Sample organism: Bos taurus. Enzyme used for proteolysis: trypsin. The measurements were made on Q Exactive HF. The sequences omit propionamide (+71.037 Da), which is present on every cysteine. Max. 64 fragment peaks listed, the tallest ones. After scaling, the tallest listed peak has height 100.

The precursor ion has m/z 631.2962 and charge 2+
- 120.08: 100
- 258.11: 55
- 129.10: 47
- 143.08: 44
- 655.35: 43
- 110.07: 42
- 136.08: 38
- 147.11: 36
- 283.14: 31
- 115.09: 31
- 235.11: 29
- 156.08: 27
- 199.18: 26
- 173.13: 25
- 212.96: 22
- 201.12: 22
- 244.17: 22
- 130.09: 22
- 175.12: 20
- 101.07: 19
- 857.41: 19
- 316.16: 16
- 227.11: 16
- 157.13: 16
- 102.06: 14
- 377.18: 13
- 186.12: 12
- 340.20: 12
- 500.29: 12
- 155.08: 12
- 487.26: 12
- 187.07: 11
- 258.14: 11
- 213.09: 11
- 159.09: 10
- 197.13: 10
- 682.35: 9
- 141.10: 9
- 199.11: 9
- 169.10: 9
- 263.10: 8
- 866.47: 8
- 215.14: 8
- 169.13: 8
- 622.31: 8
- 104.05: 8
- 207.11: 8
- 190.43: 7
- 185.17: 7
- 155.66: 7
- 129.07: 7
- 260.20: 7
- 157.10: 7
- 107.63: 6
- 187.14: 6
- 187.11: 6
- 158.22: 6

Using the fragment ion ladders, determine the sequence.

The precursor has m/z 631.2962 and charge 2+, which gives a neutral mass of 1260.578 Da.

y series, reading in from the C-terminus, initial value water plus a proton (19.018):
y1 156.08: +137.06 = H
y2 227.11: +71.03 = A
y3 340.20: +113.09 = L/I
y4 487.26: +147.06 = F
y6 655.35: +168.09 = maybe A + P; order not shown
y8 857.41: +202.06 = maybe A + M, or D + S; order not shown
From the final y ion to the whole peptide (MH+): 404.18 = an unresolved gap

b-ion series, N-terminus onward, starting at 1.007 (a proton):
b2 143.08: +142.07 = perhaps A + A
b3 258.11: +115.03 = D

Across the two ladders, b 258.11 to the complement of y 857.41: 147.07 = F

That gives (142.07 Da)DF(202.06 Da)(168.09 Da)FLAH; these steps do not settle the rest. Read L as L or I.

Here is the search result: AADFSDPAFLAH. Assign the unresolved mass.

The gap of 142.07 is AA, calculated 142.074.
The gap of 202.06 is SD, calculated 202.059.
The gap of 168.09 is PA, calculated 168.090.
Peptide mass: 1260.578 Da (calculated).

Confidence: 0.99
Annotated peaks: 110.07 Imm-H, 115.09 a2, 120.08 Imm-F, 143.08 b2, 156.08 y1, 227.11 y2, 258.11 b3, 316.16 internal PAF, 340.20 y3, 487.26 y4, 500.29 internal PAFLA, 655.35 y6, 857.41 y8